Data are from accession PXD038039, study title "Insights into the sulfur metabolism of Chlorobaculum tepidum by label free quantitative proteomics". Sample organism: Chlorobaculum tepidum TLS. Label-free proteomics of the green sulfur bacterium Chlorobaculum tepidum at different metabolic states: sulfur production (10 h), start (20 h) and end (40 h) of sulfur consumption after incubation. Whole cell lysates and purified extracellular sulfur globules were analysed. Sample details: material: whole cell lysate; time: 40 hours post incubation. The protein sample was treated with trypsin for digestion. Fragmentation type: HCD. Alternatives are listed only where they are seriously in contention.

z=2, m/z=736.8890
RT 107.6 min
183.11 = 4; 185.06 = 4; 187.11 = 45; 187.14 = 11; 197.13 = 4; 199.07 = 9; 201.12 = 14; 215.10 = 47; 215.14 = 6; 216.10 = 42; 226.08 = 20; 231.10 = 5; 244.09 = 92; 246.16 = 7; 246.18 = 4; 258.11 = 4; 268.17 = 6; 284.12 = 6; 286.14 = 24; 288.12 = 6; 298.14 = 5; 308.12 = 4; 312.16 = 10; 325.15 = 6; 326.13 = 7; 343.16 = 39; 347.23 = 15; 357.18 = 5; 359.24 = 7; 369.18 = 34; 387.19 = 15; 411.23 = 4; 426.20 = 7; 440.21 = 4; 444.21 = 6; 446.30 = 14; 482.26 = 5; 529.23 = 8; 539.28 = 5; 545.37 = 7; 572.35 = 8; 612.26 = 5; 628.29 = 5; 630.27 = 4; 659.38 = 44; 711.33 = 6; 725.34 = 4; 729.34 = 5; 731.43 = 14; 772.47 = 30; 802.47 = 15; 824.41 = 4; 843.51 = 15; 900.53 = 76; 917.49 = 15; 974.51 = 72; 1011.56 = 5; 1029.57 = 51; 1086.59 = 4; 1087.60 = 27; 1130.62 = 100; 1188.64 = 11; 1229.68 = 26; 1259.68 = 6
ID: NEVTEGAISNVLAR
Probability: 99%
Alternative assignments: n/a
Mods: none
Formula: C61H105N19O23
Calculated monoisotopic mass: 1471.7631 Da
Bond coverage: 10 of 13
From protein: Para-aminobenzoate synthetase, putative (CT1712, Q8KBS1)
Location: 551-564
Precursor neutral mass: 1471.763 Da
Marked peaks:
- 1130.62: y11
- 244.09: b2
- 900.53: y9
- 1029.57: y10
- 659.38: y6
- 216.10: a2
- 343.16: b3
- 772.47: y7
- 1229.68: y12
- 226.08: b2-H2O
- 843.51: y8
- 201.12: internal-VT
- 572.35: y5
- 326.13: b3-NH3
- 359.24: y3
- 426.20: b4-H2O
- 246.16: y2
- 444.21: b4
- 288.12: internal-TEG
- 325.15: b3-H2O
- 612.26: b6-H2O
- 1011.56: y10-H2O
- 231.10: internal-TE
- 183.11: internal-VT-H2O
- 630.27: b6
- 258.11: internal-EGA
Probable second peptide in the scan: DVATLGDAGEVVTVK, charge 2, m/z 737.39; its peaks: b2 215.10, y2 246.18, b3 286.14, y3 347.23, b4 387.19, y4 446.30, y5 545.37, y7 731.43, y8 802.47, y9 917.49, y10 974.51, y11 1087.60, y12 1188.64, y13 1259.68